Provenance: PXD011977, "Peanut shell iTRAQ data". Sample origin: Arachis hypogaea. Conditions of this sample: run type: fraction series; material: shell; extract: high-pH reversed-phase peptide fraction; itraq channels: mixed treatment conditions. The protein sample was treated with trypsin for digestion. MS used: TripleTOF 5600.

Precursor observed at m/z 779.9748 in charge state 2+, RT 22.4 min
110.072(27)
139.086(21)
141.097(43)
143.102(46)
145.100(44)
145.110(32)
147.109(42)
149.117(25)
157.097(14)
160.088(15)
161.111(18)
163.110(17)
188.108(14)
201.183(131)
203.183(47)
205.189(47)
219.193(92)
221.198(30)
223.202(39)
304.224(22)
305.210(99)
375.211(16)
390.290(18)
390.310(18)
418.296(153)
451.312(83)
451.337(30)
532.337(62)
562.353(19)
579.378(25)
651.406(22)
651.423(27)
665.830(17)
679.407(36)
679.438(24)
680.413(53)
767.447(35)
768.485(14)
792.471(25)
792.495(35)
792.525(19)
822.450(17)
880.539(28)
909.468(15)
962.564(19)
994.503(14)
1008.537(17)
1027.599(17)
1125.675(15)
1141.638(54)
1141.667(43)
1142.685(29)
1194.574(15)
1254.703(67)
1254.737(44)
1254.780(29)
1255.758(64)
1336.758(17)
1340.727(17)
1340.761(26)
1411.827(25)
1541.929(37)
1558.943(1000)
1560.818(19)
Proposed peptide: (+304.21)-INFLSTQK(+304.21) (confidence 99%)
Elemental formula: C57[13C]14H119N17[15N]2O19
Calculated monoisotopic mass: 1557.9340 Da
Error: +0.7 ppm
Cleavages seen: 7 of 7
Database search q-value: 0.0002
Neutral mass: 1557.935 Da
Ions assigned: 305.210: whole tag | 418.296: b1 | 451.312: y1 | 532.337: b2 | 562.353: y2-17 | 579.378: y2 | 651.406: a3 | 679.407: b3 | 680.413: y3 | 767.447: y4 | 792.495: b4 | 880.539: y5 | 962.564: b6-18 | 1027.599: y6 | 1141.638: y7 | 1558.943: precursor